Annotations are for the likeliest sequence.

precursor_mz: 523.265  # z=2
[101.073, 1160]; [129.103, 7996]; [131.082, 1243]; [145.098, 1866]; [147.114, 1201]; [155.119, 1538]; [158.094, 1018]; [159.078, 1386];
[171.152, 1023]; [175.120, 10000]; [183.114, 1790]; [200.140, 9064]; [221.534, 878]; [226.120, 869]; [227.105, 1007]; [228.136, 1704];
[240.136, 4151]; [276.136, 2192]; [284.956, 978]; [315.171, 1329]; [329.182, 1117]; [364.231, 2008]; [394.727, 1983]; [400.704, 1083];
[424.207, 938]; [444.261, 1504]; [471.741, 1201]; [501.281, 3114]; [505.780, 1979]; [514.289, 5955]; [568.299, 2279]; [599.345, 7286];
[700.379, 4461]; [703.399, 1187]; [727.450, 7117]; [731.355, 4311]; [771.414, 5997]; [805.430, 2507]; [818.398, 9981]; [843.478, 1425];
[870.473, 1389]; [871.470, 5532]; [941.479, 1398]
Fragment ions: y1 = 175.120, y4 = 568.299, y6 = 818.398, b2 = 228.136, b3 = 315.171, y1-NH3 = 158.094, y4-NH3 2+ = 276.136, a2 = 200.140, Imm-Q = 101.073
Top candidate: NLSYQQHR (prob. 0.95)
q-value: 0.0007 | Order taken from the database: N1-L2, Q5-H7

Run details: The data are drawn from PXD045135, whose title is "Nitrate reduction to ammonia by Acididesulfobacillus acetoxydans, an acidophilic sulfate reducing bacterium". The sample is from Acididesulfobacillus acetoxydans. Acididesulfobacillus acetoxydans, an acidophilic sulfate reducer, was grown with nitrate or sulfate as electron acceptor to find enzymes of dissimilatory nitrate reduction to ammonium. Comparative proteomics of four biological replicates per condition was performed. The sample: strain: DSM 29876; material: cells; medium: anoxic basal medium with glycerol and yeast extract; time: mid-exponential phase; treatment: nitrate as electron acceptor (20 mM nitrate). The proteins were cleaved with trypsin. Setup: Orbitrap Exploris 480, HCD.